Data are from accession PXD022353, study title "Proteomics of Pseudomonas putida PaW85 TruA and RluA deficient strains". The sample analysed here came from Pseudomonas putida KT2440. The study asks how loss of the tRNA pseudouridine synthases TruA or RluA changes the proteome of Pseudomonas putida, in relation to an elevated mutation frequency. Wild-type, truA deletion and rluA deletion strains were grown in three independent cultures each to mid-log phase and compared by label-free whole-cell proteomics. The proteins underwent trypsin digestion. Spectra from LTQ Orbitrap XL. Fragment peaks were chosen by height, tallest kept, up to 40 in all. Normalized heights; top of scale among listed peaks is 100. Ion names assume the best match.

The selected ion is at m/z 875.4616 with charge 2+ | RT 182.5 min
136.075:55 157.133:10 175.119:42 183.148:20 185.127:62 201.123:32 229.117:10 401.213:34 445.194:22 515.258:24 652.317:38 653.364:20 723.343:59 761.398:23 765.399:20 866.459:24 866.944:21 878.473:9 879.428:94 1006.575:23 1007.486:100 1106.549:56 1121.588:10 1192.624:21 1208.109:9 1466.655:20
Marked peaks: {"175.119": "y1 +R", "401.213": "y3 +PE", "515.258": "y4 +N", "652.317": "y5 +H", "765.399": "y6 +L", "878.473": "y7 +L", "1006.575": "y8 +K", "1121.588": "y9 +D", "1192.624": "y10 +A", "653.364": "y11^2 +L", "761.398": "y13^2 +TD", "229.117": "b2 +DI", "445.194": "b4 +TD", "201.123": "a2", "866.459": "precursor-H2O^2", "866.944": "precursor-NH3^2", "157.133": "internal-LA-CO", "185.127": "internal-LA"}
Interpretation: DITDLADKLLHNPER
Match probability: 0.99
Modified residues: none | Chemical formula: C75H124N22O26 | Theoretical neutral mass: 1748.9057 Da | Explained intensity: 52% | Bonds covered: 11 of 14 | Protein match: ATP-dependent RNA helicase RhlE (rhlE, Q88D48) | Residues: 197-211 | Organism: Pseudomonas putida | Measured neutral mass: 1748.909 Da | Order taken from the database: D1-I2, T3-D4, P13-E14